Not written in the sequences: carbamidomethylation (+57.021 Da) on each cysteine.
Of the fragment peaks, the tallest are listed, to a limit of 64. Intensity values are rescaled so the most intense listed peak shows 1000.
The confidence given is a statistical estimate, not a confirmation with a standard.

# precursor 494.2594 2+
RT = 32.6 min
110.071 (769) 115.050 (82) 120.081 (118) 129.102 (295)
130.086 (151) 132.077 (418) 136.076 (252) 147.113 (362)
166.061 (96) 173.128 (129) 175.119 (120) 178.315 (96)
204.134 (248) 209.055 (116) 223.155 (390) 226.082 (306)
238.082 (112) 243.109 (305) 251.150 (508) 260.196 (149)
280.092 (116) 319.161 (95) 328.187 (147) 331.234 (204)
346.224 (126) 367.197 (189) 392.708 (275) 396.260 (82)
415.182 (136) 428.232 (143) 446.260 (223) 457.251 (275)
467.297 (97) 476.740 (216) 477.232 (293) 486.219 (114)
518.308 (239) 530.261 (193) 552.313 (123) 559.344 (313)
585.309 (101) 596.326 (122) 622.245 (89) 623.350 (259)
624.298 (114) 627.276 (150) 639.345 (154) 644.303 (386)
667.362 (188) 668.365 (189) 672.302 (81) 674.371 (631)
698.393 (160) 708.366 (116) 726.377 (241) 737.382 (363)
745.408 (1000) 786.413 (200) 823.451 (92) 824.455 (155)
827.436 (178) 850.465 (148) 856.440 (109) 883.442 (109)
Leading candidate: NQADLDALK
Estimated confidence: 0.70
Other candidates: NQADIDALK [0.30]
Leucine and isoleucine cannot be told apart here.
Measured neutral mass: 986.504 Da
Interpreted peaks, taking the likeliest candidate:
  147.113 y1
  260.196 y2
  331.234 y3
  446.260 y4
  559.344 y5
  674.371 y6
  745.408 y7
  243.109 b2
  129.102 y1-H2O
  130.086 y1-NH3
  856.440 y8-NH3
  428.232 y8-H2O 2+
  226.082 b2-NH3
  415.182 internal ADLD
Probable second peptide in the scan: HLLFSADGK [z=2] - y2 204.134, b2 251.150, y3 319.161, y5 477.232, y6 624.298, y7 737.382, y8 850.465

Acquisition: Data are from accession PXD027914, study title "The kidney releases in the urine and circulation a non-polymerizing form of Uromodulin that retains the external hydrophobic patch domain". Experimental condition: organism: Homo sapiens; method: Orbitrap Fusion Lumos, trypsin digest, EThcD. Digestion protease: trypsin. Dissociation method: HCD.